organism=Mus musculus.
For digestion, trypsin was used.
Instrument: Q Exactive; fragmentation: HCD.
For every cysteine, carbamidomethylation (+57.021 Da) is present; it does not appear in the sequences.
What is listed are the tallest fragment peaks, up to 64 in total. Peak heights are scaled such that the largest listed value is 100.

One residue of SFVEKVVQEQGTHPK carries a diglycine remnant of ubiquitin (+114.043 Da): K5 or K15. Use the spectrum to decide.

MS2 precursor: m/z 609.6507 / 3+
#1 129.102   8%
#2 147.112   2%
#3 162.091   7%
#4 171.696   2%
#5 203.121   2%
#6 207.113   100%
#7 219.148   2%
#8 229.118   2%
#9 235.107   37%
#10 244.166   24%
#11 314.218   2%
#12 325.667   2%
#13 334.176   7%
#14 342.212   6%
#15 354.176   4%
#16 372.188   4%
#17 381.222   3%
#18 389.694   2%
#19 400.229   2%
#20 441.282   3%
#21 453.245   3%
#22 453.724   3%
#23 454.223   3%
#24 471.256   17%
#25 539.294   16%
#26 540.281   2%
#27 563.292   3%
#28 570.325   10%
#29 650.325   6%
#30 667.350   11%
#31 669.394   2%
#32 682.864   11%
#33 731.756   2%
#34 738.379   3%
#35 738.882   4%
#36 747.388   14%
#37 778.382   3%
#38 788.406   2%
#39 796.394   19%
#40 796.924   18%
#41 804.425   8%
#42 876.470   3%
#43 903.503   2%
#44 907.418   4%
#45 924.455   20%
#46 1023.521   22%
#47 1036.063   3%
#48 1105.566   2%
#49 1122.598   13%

For y2 at 244.166, y8 at 924.455 and y9 at 1023.521, K5 gives a match and placement on K15 gives none. The modification is on K5: SFVEK[+114.0429]VVQEQGTHPK.

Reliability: 99%
Peak identities: y1-H2O (129.102), y1 (147.112), a2 (207.113), int(VE) (229.118), b2 (235.107), y2 (244.166), int(K[+114.0429]V-CO) (314.218), y6-NH3^2+ (325.667), b3 (334.176), int(K[+114.0429]V) (342.212), int(EK[+114.0429]-H2O) (354.176), int(EK[+114.0429]) (372.188), y3 (381.222), y7-H2O^2+ (389.694), int(K[+114.0429]VV) (441.282), int(VEK[+114.0429]-H2O) (453.245), y8-H2O^2+ (453.724), y8-H2O^2+ 13C (454.223), int(VEK[+114.0429]) (471.256), y5 (539.294), int(VEK[+114.0429]V) (570.325), y6-NH3 (650.325), y6 (667.350), y11^2+ (682.864), y12-H2O^2+ (738.379), y12-NH3^2+ (738.882), y12^2+ (747.388), y7-H2O (778.382), y13-NH3^2+ (788.406), y7 (796.394), y13^2+ (796.924), b6 (804.425), b7 (903.503), y8-NH3 (907.418), y8 (924.455), y9 (1023.521), y10-NH3 (1105.566), y10 (1122.598)